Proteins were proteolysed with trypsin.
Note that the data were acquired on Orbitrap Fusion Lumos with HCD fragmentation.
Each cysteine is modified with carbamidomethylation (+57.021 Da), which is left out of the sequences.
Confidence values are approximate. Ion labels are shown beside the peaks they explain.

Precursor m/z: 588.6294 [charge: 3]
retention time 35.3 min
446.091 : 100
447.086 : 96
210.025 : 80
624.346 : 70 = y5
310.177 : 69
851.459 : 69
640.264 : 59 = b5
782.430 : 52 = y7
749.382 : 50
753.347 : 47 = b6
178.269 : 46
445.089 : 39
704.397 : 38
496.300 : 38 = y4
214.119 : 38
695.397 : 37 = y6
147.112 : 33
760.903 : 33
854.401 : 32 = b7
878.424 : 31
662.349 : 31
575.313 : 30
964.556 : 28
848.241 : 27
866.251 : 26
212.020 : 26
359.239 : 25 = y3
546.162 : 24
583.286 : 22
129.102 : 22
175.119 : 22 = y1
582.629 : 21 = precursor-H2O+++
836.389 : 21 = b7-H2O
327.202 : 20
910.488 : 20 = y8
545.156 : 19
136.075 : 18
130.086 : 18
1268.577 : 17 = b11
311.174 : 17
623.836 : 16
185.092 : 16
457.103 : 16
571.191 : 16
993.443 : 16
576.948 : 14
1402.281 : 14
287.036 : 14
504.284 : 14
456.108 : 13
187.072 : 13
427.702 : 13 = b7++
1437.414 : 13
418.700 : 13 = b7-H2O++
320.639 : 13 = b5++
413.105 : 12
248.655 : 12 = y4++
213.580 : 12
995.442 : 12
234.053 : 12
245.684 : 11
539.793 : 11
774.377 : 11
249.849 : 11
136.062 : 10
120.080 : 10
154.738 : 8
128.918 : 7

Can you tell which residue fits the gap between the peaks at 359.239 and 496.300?
The gap equals 137.061 and corresponds to histidine (H), which has a residue mass of 137.059.

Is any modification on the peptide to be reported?
Yes, report cyclisation to pyroglutamate on the N-terminus.

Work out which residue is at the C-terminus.
R (arginine).

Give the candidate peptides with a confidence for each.
  (-17.03)-QQREDITQSAQHALR 99%